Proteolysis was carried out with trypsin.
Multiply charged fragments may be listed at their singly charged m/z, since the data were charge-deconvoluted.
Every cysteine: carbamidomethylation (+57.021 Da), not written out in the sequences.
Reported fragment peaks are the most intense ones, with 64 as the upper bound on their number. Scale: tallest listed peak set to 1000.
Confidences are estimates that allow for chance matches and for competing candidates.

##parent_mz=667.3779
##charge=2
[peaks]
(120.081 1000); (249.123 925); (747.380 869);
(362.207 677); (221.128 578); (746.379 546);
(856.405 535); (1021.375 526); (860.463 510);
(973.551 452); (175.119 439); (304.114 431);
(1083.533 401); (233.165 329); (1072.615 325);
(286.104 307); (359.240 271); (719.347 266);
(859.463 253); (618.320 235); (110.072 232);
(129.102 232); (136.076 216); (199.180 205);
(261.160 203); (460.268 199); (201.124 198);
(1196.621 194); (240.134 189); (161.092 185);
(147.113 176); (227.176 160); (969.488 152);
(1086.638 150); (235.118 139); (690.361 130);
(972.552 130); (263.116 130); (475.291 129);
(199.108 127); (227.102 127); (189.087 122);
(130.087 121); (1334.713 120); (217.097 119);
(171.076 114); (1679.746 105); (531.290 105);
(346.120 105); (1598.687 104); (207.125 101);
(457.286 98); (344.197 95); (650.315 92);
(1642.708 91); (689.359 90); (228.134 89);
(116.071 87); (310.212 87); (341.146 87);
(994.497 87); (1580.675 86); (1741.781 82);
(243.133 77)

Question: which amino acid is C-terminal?
Arginine [R].

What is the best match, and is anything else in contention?
TFILLGASGDLAR (99%)

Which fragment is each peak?
immonium F at 120.081; y1 at 175.119; a2 at 221.128; b2 at 249.123; b3-H2O at 344.197; y3 at 359.240; b3 at 362.207; b4-H2O at 457.286; b4 at 475.291; y5 at 531.290; y6 at 618.320; y7 at 689.359; y8 at 746.379; y9 at 859.463; y10 at 972.552